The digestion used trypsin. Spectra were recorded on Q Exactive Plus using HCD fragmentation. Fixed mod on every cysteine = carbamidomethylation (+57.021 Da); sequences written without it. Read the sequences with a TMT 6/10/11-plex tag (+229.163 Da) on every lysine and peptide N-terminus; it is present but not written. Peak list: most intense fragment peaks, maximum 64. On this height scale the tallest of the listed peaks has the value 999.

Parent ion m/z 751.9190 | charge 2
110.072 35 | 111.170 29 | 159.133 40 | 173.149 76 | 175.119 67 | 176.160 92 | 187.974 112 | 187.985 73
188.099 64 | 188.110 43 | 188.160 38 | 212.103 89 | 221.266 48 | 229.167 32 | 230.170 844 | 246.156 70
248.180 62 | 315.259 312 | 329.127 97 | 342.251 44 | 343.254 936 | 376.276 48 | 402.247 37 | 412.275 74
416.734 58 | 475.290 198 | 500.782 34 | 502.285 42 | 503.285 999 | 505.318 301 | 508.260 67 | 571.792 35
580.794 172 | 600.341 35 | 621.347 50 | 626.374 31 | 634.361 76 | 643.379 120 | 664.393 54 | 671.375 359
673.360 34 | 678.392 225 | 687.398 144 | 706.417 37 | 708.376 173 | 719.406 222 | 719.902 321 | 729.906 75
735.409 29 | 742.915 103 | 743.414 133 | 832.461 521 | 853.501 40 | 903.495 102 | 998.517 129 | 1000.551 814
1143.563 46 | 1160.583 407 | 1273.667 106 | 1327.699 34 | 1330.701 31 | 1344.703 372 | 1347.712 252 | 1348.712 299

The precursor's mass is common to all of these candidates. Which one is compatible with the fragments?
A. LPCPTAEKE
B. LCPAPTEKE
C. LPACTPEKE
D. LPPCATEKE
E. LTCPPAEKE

B: LCPAPTEKE.

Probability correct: 0.99
Assigned peaks: 230.170 [whole tag], 315.259 [a1], 329.127 [int(CPA)], 343.254 [b1], 416.734 [y5 2+], 475.290 [a2], 500.782 [y7 2+], 503.285 [b2], 505.318 [y2], 571.792 [y8-H2O 2+], 580.794 [y8 2+], 600.341 [b3], 634.361 [y3], 643.379 [a4], 671.375 [b4], 678.392 [b8 2+], 735.409 [y4], 742.915 [prec-H2O 2+], 743.414 [prec-H2O 2+ isotope], 832.461 [y5], 853.501 [int(PAPTEK)], 903.495 [y6], 998.517 [b7], 1000.551 [y7], 1143.563 [y8-NH3], 1160.583 [y8]